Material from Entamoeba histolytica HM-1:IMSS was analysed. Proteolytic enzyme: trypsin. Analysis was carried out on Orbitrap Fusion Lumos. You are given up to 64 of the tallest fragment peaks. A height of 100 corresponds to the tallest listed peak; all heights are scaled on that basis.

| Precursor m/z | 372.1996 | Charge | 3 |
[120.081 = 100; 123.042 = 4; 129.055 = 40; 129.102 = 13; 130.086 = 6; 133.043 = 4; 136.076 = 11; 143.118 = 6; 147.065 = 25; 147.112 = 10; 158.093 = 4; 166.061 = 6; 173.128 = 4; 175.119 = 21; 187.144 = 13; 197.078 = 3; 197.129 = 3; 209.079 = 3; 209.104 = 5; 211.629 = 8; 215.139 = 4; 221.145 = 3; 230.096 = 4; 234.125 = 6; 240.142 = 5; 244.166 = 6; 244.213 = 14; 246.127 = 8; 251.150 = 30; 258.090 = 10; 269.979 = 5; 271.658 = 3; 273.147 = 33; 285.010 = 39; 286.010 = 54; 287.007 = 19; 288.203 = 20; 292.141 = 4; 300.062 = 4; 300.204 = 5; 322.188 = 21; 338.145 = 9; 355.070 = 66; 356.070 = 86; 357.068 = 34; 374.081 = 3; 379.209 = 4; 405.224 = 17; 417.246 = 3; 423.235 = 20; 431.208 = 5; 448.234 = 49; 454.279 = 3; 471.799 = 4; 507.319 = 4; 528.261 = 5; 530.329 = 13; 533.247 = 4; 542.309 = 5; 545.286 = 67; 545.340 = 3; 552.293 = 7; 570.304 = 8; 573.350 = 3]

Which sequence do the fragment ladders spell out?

With a charge of 3+, the precursor at m/z 372.1996 amounts to 1113.577 Da as a neutral molecule.

y ladder, starting at 19.018 for water plus a proton, read from the C-terminus:
y1 175.119: +156.101 = R
y2 288.203: +113.084 = L/I
y3 448.234: +160.031 = C(+57.02)
y4 545.286: +97.052 = P
Final y -> MH+: 569.30 = a gap of unknown composition

b series, read from the N-terminus, beginning at a proton (1.007):
b2 251.150: +250.143 = possibly H + L/I
b3 322.188: +71.038 = A
b4 423.235: +101.047 = T
b5 570.304: +147.069 = F

Together the steps give [250.143]ATFPC(+57.02)LR, with each open stretch written as its mass. Any L could be I.

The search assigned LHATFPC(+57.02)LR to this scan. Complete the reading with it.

250.143: LH, 250.143 by calculation
Whole peptide: calculated 1113.575 Da, measured 1113.577.

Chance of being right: 99%
Fragment assignments:
120.081  imm(F)
133.043  imm(C(cam))
158.093  y1-NH3
175.119  y1
209.104  int HA
230.096  int PC(+57.02)-CO
251.150  b2
258.090  int PC(+57.02)
273.147  y4^2
288.203  y2
322.188  b3
405.224  b4-H2O
423.235  b4
431.208  y3-NH3
448.234  y3
528.261  y4-NH3
542.309  a5
545.286  y4
552.293  b5-H2O
570.304  b5